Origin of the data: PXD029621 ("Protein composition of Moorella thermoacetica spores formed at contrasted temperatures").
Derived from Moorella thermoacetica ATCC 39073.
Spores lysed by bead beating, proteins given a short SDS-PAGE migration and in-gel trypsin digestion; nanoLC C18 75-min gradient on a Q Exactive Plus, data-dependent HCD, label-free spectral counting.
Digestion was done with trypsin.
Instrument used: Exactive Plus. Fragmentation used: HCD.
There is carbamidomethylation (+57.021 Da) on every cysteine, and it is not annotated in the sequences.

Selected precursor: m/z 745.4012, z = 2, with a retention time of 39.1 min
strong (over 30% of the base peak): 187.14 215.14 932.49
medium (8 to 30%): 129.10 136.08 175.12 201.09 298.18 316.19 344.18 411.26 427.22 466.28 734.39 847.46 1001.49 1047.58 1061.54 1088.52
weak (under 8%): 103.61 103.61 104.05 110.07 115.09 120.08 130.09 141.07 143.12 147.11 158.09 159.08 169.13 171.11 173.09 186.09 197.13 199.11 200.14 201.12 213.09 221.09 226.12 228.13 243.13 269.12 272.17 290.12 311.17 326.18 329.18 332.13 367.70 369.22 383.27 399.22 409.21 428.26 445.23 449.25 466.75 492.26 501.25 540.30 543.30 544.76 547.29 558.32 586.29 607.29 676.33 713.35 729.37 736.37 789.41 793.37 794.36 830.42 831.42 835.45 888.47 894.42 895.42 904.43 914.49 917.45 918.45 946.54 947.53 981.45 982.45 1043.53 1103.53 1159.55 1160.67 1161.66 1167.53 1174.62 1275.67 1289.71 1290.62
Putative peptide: TITLEPTPGNPPPR
Probability: 0.99
Other possibilities: n/a
Modifications: none; Calculated mass: 1488.7936 Da; Matched intensity: 51%; Observed mass: 1488.788 Da; Residues the ladder does not order: T1-I2, P8-N10
Annotated peaks: 158.09 y1-NH3, 171.11 PT-CO internal, 175.12 y1, 187.14 a2, 197.13 b2-H2O, 199.11 PT internal, 215.14 b2, 243.13 LE internal, 269.12 PGN internal, 272.17 y2, 298.18 b3-H2O, 316.19 b3, 344.18 TLE internal, 367.70 y7^2, 369.22 y3, 411.26 b4-H2O, 449.25 y4-NH3, 466.28 y4, 466.75 y9^2, 540.30 b5-H2O, 558.32 b5, 734.39 y7, 835.45 y8, 914.49 y9-H2O, 932.49 y9, 1043.53 y10-H2O, 1061.54 y10, 1174.62 y11, 1275.67 y12
Further peaks fit a co-eluting peptide: YGTGQSTWDGIM[Oxidation]R, 2+, precursor 744.33. Ions: 221.09 b2, 492.26 y4, 607.29 y5, 793.37 y6, 894.42 y7, 981.45 y8